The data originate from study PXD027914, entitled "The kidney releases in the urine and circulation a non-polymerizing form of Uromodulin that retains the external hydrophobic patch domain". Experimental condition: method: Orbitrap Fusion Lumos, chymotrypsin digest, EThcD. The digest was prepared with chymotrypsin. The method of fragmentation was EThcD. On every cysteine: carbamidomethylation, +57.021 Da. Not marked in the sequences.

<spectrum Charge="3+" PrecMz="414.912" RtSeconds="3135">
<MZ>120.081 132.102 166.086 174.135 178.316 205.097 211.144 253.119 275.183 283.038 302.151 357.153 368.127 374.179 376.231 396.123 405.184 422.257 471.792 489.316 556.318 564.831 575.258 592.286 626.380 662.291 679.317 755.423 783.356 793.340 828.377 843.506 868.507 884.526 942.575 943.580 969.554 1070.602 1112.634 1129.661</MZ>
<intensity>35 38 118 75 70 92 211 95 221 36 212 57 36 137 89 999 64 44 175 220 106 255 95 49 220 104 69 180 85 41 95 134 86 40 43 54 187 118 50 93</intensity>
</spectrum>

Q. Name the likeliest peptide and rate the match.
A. RTTIEKPVWL
P(correct): 0.99

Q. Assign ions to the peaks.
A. 132.10 -> y1, 174.14 -> c1, 275.18 -> c2, 376.23 -> c3, 422.26 -> c7 2+, 471.79 -> c8 2+, 489.32 -> c4, 556.32 -> b9 2+, 564.83 -> c9 2+, 626.38 -> z5, 755.42 -> z6, 843.51 -> c7, 868.51 -> z7, 884.53 -> y7, 942.58 -> c8, 969.55 -> z8, 1070.60 -> z9

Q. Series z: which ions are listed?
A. z5, z6, z7, z8 and z9.

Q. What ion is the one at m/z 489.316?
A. The ion c4 accounts for m/z 489.316: the first 4 residues (RTTI), charge 1+.